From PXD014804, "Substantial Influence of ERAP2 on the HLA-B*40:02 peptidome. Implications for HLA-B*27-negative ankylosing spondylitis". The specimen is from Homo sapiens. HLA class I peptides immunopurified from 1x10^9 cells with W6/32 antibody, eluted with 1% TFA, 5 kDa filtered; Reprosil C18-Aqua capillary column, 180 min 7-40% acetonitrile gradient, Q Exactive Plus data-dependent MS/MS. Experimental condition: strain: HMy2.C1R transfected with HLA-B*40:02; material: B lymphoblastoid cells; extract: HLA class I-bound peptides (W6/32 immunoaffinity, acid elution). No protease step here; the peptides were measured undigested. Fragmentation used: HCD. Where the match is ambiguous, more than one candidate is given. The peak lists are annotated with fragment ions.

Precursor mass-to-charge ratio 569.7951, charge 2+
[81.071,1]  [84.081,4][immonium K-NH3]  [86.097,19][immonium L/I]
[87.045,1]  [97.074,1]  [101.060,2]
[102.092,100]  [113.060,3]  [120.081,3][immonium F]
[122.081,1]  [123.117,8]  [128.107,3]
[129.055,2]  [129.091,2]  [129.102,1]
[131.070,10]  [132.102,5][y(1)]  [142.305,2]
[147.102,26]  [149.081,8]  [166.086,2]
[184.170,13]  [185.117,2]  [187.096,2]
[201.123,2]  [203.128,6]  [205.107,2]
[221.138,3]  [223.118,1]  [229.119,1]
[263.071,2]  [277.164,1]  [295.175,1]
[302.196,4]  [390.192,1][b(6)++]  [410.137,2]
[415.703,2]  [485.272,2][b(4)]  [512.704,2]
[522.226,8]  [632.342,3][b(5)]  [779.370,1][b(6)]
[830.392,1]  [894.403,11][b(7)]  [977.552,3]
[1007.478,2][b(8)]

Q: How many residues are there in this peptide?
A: Number of residues: 9.

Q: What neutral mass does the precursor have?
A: Multiplying (m/z − 1.00728) by 2 gives a neutral mass of 1137.576 Da.

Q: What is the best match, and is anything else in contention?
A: KENLFM[Oxidation]DLL (high)

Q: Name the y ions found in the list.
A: y1.

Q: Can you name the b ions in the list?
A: b4, b5, b6, b7 and b8.

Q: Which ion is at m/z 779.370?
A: Peak m/z 779.370 -> b(6): the first 6 residues (KENLFM), charge 1+.